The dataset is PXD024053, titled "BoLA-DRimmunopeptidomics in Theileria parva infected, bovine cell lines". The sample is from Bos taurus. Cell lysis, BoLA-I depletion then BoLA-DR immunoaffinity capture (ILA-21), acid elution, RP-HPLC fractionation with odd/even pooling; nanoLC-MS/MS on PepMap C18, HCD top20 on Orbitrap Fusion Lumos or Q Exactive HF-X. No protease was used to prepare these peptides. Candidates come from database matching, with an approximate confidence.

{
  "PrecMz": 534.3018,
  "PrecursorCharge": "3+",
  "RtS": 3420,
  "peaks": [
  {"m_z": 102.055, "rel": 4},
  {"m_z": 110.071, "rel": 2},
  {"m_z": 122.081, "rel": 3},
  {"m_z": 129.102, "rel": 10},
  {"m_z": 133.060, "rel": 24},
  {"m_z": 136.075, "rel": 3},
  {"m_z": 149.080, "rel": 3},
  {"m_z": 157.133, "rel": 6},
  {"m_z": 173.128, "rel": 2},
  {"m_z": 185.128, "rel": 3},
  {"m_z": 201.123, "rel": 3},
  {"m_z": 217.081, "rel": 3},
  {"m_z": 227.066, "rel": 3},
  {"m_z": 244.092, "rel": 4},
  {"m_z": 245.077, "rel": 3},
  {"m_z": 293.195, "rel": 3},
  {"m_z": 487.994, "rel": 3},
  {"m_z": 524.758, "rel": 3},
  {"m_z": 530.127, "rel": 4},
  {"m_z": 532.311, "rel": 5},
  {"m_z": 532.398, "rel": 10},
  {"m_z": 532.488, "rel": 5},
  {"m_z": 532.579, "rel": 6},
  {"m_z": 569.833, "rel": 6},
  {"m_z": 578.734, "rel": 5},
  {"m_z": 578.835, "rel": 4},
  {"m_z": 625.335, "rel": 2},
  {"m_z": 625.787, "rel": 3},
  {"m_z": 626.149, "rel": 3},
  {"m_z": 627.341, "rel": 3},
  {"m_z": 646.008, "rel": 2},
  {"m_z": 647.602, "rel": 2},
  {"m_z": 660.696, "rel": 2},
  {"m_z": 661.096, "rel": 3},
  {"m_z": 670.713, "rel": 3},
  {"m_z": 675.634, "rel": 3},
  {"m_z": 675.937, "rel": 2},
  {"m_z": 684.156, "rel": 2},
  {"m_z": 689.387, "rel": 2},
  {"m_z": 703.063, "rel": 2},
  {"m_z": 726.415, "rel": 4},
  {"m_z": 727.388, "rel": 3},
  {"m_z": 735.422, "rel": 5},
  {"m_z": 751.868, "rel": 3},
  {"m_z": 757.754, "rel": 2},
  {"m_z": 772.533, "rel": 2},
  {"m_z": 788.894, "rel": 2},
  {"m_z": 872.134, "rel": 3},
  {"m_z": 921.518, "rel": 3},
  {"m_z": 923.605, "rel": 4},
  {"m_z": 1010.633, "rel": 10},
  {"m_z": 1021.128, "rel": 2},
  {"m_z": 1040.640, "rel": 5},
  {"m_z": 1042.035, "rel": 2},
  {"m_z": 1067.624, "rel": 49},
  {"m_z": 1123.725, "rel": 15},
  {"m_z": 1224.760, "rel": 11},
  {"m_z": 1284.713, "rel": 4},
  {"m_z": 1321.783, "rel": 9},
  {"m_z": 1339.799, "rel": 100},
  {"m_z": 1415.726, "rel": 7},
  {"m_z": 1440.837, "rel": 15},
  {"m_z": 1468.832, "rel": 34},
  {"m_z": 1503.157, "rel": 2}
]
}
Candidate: ALDKIRLISLTDEN
Est. probability: 99%
Not ruled out: nothing close
Mods: none
Error: +0.2 ppm
Cleavages seen: 7 of 13
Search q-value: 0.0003
Protein match: Endoplasmin (HSP90B1, Q95M18)
Residues: 111-124
Neutral mass: 1599.884 Da
Marked peaks: 1339.799 -> b12 | 1468.832 -> b13 | 133.060 -> y1 | 1440.837 -> a13 | 1123.725 -> b10 | 1224.760 -> b11 | 1010.633 -> b9 | 1321.783 -> b12-H2O | 157.133 -> a2 | 726.415 -> b13-NH3++ | 102.055 -> immonium E | 923.605 -> b8 | 244.092 -> y2-H2O | 1284.713 -> y11-NH3 | 185.128 -> b2 | 201.123 -> int(IS) | 217.081 -> int(TD) | 245.077 -> y2-NH3 | 173.128 -> int(IS-CO)